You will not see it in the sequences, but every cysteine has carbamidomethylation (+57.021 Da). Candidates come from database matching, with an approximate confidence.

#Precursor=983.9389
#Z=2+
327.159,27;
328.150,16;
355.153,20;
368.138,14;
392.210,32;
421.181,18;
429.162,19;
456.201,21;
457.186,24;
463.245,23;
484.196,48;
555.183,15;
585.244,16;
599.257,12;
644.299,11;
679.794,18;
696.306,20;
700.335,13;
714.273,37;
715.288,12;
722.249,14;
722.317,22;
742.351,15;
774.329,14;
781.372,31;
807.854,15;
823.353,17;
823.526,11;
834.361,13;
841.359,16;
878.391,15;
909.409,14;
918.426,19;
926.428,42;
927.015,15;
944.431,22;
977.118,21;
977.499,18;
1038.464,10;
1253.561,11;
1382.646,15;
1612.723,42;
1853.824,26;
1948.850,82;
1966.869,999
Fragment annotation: {"y4": 392.210, "y5 +A": 463.245, "y9": 909.409, "y10 +E": 1038.464, "y12 +SK": 1253.561, "y13 +E": 1382.646, "y14^2+ +T": 742.351, "y15 +E": 1612.723, "y18^2+ +PAA": 926.428, "b4": 355.153, "b5 +E": 484.196, "b6 +T": 585.244, "b9-H2O^2+": 456.201, "b13-NH3^2+": 679.794, "b16-NH3^2+": 823.353, "prec": 1966.869}
Sequence: DPAAETESKEESTEASASK (0.99)
Elemental formula: C78H127N21O38
Calculated mass: 1965.8651 Da
Precursor mass error: -0.9 ppm
Explained intensity: 69%
Protein: Signal peptide peptidase (Hm13, Q9D8V0)
Location: 353-371
Taxon: Mus musculus
Neutral mass: 1965.863 Da

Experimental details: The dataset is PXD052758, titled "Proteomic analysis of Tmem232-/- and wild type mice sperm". Sampled organism(s): Mus musculus. Recorded for this sample: material: sperm from caudal epididymis; time: 8 weeks old; multiplexed genotypes: Tmem232 knockout and wild type. The sample was digested using trypsin. Which instrument? timsTOF Pro. Multiply charged fragments may be listed at their singly charged m/z, since the data were charge-deconvoluted.